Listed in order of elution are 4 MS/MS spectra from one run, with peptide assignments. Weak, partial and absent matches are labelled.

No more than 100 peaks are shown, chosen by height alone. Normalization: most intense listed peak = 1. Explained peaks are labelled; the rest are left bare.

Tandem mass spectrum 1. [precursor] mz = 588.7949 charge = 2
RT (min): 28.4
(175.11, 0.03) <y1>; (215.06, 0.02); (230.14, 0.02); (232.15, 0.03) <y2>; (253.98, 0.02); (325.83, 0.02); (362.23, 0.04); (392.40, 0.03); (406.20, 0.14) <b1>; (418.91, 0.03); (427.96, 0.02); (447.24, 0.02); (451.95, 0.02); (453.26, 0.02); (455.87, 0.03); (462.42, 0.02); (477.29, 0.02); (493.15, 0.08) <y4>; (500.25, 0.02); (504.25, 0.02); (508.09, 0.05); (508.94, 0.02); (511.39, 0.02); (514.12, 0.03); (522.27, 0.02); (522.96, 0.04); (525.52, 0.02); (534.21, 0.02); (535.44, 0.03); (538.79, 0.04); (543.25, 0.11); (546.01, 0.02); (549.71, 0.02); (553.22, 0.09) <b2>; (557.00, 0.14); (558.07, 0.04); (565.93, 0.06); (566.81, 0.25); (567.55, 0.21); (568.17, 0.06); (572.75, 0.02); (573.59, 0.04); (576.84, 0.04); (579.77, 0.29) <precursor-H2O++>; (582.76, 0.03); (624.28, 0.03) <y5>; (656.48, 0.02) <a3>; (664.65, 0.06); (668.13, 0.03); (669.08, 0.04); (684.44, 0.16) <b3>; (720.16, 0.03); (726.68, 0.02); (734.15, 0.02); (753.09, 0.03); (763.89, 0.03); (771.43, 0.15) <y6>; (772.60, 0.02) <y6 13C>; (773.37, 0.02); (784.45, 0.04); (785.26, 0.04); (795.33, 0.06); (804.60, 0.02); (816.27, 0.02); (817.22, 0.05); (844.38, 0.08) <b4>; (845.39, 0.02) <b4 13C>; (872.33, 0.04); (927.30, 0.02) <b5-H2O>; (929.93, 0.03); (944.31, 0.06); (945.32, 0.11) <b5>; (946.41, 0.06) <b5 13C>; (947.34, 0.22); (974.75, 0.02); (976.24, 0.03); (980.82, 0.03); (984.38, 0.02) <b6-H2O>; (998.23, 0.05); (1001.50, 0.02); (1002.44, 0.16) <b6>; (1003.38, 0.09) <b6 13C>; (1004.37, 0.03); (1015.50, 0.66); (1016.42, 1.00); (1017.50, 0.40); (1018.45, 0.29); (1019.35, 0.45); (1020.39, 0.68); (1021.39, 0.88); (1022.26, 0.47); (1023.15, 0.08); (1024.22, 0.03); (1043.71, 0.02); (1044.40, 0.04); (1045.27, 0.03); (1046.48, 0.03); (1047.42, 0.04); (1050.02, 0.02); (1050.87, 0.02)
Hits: {"[+304.2071]-TFMC[+57.0215]TGR": "75%"}
Neutral mass: 1175.575 Da

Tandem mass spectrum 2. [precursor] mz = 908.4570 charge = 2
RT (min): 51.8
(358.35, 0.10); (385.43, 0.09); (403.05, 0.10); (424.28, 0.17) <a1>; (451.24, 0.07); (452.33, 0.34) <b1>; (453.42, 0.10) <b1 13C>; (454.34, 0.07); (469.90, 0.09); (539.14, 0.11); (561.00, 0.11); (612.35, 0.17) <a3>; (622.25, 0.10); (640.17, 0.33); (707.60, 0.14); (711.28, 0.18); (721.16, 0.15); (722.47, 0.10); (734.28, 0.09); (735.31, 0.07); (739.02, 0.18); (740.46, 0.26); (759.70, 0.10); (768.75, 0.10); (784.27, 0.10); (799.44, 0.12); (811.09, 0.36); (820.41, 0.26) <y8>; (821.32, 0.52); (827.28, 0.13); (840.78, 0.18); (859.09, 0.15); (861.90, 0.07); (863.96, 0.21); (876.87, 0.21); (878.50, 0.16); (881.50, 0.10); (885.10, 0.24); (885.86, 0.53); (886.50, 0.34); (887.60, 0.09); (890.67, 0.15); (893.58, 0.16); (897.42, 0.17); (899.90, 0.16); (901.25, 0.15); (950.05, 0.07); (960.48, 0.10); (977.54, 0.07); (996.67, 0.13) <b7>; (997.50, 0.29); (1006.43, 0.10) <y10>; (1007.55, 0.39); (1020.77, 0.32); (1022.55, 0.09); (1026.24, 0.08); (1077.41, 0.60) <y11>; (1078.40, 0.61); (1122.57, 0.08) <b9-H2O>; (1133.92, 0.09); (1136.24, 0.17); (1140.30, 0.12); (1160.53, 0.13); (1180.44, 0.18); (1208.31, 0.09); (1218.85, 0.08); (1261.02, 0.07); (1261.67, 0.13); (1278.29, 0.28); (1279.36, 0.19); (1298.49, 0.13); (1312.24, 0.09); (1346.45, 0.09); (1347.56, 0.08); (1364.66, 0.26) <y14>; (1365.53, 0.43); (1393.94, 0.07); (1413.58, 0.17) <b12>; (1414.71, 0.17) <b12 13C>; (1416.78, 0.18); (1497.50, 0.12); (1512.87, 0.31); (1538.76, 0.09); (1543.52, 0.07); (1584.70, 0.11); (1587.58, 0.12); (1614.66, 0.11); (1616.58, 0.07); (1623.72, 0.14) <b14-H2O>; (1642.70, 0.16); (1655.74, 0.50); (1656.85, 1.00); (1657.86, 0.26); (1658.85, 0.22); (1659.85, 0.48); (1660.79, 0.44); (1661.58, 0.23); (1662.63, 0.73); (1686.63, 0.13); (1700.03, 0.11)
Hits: {"[+304.2071]-FSTVAGESGSADT[+27.9949]VR": "85%"}
Cleavages seen: 5 of 14; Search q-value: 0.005; Neutral mass: 1814.899 Da

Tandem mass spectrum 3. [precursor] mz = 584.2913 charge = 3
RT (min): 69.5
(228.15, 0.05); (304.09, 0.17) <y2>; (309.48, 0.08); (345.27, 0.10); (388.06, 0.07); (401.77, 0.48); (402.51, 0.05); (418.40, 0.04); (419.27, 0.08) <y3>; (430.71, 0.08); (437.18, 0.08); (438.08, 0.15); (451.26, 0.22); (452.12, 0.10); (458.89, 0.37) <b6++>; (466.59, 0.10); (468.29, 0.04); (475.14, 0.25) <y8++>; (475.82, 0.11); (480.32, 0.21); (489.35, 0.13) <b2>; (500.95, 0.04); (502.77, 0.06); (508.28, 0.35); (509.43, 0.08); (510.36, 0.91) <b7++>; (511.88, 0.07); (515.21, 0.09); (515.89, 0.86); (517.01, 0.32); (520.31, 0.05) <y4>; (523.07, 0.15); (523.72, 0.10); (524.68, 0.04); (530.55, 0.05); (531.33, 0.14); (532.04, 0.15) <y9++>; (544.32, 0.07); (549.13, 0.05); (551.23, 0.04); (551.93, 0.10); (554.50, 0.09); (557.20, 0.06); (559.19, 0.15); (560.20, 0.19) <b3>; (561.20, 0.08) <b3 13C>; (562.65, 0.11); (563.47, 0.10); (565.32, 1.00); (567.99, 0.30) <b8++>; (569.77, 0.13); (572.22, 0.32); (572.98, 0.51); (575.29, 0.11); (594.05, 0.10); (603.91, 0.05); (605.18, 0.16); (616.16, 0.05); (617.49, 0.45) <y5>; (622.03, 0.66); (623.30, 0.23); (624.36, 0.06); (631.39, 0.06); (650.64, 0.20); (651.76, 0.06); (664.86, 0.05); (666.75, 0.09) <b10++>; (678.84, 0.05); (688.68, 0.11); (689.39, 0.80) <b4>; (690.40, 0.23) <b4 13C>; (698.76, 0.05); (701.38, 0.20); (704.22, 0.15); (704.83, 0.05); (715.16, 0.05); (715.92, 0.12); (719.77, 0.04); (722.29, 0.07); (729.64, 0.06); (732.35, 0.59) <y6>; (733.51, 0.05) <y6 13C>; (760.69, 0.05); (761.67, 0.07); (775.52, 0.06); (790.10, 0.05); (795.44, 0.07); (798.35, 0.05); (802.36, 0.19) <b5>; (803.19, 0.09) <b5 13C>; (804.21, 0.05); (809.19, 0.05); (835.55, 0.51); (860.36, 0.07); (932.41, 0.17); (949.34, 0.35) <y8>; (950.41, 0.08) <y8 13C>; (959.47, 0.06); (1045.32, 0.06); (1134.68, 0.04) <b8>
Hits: {"[+304.2071]-IAAELNCDPTDER": "99%"}
Cleavages seen: 10 of 12; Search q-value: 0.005; From protein: Kynureninase (Kynu, Q9CXF0); Neutral mass: 1749.852 Da

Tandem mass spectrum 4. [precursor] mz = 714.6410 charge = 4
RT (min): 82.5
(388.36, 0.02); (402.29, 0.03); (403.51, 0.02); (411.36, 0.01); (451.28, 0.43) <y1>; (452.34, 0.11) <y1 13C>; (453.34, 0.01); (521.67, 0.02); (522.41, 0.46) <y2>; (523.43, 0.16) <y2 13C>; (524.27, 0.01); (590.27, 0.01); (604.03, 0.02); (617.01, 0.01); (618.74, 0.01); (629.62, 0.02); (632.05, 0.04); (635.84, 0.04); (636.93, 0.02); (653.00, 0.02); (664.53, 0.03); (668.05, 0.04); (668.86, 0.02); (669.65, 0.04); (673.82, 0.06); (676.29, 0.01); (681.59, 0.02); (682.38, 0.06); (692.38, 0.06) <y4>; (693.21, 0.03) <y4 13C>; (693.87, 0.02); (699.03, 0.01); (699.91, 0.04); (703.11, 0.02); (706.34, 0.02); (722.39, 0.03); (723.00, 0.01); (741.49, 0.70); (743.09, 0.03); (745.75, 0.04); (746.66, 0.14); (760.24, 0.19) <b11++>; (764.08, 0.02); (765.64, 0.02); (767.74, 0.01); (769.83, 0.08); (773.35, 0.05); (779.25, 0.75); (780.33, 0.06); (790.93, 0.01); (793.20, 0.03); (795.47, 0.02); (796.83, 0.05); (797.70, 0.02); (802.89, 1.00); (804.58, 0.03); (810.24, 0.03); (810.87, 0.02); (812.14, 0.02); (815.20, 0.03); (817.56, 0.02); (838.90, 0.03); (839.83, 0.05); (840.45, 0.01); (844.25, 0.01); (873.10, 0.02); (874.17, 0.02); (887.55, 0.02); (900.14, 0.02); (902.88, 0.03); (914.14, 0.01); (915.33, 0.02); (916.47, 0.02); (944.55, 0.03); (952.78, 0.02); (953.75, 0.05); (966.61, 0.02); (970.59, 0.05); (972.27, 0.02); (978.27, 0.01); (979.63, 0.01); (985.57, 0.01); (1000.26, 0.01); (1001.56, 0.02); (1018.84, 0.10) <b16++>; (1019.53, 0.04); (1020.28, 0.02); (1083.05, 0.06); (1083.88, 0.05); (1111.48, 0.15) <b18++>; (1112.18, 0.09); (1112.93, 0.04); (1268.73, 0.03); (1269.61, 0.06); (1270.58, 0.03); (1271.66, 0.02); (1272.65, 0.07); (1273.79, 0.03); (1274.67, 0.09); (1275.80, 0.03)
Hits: {"[+304.2071]-TITVS[+27.9949]QDEGVRPSTTMQGLAK[+304.2071]": "20%", "[+304.2071]-TIT[+27.9949]VSQDEGVRPSTTMQGLAK[+304.2071]": "15%", "[+304.2071]-TITVSQDEGVRPS[+27.9949]TTMQGLAK[+304.2071]": "15%", "[+304.2071]-T[+27.9949]ITVSQDEGVRPSTTMQGLAK[+304.2071]": "15%"}
Positional isomers that this scan does not fully resolve.
Neutral mass: 2854.535 Da

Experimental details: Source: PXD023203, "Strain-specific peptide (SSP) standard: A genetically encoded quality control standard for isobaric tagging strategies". This sample is of Mus musculus origin. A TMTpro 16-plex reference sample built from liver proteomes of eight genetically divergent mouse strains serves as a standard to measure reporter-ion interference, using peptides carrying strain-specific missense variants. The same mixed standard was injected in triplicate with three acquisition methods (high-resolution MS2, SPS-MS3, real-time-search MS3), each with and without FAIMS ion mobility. Conditions of this sample: material: liver; mixed channels: liver from 8 mouse strains (129S1/SvImJ, A/J, C57BL/6J, CAST/EiJ, NOD/ShiLtJ, NZO/HlLtJ, PWK/PhJ, WSB/EiJ). The protein sample was treated with trypsin for digestion. Instrument = Orbitrap Eclipse; fragmentation = CID. Fragment m/z values are accurate only to about 0.5.